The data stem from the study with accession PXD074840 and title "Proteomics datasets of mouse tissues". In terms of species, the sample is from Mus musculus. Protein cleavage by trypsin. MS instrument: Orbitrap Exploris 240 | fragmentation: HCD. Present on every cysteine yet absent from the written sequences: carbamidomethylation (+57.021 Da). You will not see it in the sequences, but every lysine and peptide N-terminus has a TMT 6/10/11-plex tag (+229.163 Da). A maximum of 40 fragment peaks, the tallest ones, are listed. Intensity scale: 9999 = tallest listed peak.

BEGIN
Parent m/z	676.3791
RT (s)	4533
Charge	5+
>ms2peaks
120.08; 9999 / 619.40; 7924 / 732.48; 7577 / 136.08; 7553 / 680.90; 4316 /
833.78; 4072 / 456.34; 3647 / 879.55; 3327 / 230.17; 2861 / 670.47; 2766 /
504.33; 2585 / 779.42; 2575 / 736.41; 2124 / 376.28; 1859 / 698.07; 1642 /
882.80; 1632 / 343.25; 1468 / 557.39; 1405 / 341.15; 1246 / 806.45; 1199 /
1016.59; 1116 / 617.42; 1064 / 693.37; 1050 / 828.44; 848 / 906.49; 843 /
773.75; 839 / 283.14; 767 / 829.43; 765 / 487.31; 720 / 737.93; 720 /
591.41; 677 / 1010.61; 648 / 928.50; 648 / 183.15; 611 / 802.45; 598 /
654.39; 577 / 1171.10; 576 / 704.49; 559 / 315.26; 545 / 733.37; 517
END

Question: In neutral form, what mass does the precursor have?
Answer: First m/z − 1.00728, then × 5: 3376.859 Da.

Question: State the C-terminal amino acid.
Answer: That is lysine (K).

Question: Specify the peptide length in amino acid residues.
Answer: It has 19 residues.

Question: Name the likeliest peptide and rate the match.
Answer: ILYLFYEDMKENPKCEIQK
Confidence: almost certain

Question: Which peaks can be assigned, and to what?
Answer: 120.08 is imm(F) | 619.40 is b(3) | 732.48 is b(4) | 136.08 is imm(Y) | 680.90 is y(7)(2+) | 833.78 is y(14)(3+) | 456.34 is b(2) | 879.55 is b(5) | 230.17 is tag ion | 504.33 is y(2) | 779.42 is y(13)(3+) | 736.41 is y(12)(3+) | 376.28 is y(1) | 698.07 is y(11)(3+) | 882.80 is y(15)(3+) | 343.25 is b(1) | 341.15 is int(ENP) | 617.42 is y(3) | 906.49 is y(5) | 487.31 is y(2)-NH3 | 737.93 is y(8)(2+) | 591.41 is a(3) | 802.45 is y(9)(2+) | 654.39 is y(10)(3+) | 704.49 is a(4) | 315.26 is a(1) | 733.37 is int(EDMK)

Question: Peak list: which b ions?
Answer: b1, b2, b3, b4 and b5.

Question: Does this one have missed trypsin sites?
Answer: The missed-cleavage count is 2, with no cut after K10 and K14.

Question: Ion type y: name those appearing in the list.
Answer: y1, y2, y3, y5, y7, y8, y9, y10, y11, y12, y13, y14 and y15.